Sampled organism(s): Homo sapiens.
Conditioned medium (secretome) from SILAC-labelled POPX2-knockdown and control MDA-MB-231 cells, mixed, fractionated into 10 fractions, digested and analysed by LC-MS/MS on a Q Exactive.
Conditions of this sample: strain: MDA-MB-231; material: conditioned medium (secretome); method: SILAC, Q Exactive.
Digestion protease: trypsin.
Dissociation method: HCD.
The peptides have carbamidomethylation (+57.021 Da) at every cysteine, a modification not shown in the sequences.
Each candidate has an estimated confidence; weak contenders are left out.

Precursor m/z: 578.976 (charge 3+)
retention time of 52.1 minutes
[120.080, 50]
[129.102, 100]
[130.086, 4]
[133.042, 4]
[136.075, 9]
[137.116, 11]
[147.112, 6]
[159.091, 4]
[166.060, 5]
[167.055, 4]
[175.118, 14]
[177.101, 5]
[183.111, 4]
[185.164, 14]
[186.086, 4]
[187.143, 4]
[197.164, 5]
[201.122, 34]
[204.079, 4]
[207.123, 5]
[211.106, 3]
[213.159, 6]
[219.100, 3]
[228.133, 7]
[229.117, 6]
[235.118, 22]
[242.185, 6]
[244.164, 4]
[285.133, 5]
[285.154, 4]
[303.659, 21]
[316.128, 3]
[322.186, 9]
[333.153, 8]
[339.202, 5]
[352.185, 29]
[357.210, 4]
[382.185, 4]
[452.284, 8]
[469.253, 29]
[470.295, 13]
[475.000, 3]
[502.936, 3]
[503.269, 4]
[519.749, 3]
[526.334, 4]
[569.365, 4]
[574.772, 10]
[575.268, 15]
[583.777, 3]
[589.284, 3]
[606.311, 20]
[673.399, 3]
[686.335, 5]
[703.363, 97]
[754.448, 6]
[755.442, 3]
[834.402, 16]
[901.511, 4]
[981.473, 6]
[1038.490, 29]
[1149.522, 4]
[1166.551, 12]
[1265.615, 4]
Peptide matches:
- DLKLVQGFMPHFFR (0.99)
Modifications: none; Chemical formula: C83H123N21O18S; Protein: Plasminogen activator inhibitor 1 (SERPINE1, P05121); Protein's organism: Homo sapiens; Order not shown by the fragments: D1-L2
Annotated peaks: 175.12 -> y(1), 322.19 -> y(2), 469.25 -> y(3), 606.31 -> y(4), 303.66 -> y(4) 2+, 703.36 -> y(5), 352.19 -> y(5) 2+, 834.40 -> y(6), 981.47 -> y(7), 1038.49 -> y(8), 519.75 -> y(8) 2+, 1166.55 -> y(9), 583.78 -> y(9) 2+, 1265.62 -> y(10), 502.94 -> y(12) 3+, 229.12 -> b(2), 357.21 -> b(3), 470.30 -> b(4), 569.37 -> b(5), 754.45 -> b(7), 901.51 -> b(8), 589.28 -> y(4)-NH3, 686.34 -> y(5)-NH3, 1149.52 -> y(9)-NH3, 575.27 -> y(9)-NH3 2+, 211.11 -> b(2)-H2O, 339.20 -> b(3)-H2O, 452.28 -> b(4)-H2O, 201.12 -> a(2), 185.16 -> LV-CO internal, 186.09 -> QG internal, 207.12 -> PH-CO internal, 213.16 -> LV internal, 228.13 -> VQ internal, 235.12 -> PH internal, 242.19 -> LK internal, 285.13 -> HF internal, 285.15 -> VQG internal, 333.15 -> QGF internal, 382.19 -> PHF internal, 120.08 -> imm(F), 503.27 -> y(12) 3+ M+1